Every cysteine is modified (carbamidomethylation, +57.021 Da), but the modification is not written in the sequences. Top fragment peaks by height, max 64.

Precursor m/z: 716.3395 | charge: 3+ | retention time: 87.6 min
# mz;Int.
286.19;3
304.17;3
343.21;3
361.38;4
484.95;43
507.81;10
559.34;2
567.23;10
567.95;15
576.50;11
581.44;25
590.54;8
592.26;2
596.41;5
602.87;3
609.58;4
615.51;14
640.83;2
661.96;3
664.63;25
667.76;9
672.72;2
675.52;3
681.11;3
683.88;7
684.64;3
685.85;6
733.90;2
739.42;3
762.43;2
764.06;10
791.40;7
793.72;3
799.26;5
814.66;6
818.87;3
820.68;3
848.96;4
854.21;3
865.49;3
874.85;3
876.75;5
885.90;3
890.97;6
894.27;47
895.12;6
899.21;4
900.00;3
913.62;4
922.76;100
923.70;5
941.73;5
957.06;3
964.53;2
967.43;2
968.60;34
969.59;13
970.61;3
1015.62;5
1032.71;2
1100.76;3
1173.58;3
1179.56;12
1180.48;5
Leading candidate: [Formyl]-QFGPYCGHGFPGPLNIETK
Probability: 0.35
Annotation: [(286.19, "b2-H2O"), (304.17, "b2"), (343.21, "b3-H2O"), (361.38, "b3"), (484.95, "y9++"), (507.81, "b9-H2O++"), (581.44, "b10-H2O++"), (615.51, "y17+++"), (664.63, "y18+++"), (667.76, "b12++"), (814.66, "y7"), (894.27, "y16++"), (922.76, "y17++"), (968.60, "y9"), (969.59, "y9 isotope"), (1179.56, "b10"), (1180.48, "b10 isotope")]

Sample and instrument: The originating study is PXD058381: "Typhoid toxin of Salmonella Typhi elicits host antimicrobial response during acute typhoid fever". The specimen is from Homo sapiens. Recorded for this sample: material: blood plasma, immunodepleted of 14 abundant proteins. Proteins were subjected to digestion with trypsin. Tandem mass spectra were obtained on LTQ Orbitrap Elite by means of CID fragmentation. Expect fragment mass errors of up to 0.5 m/z.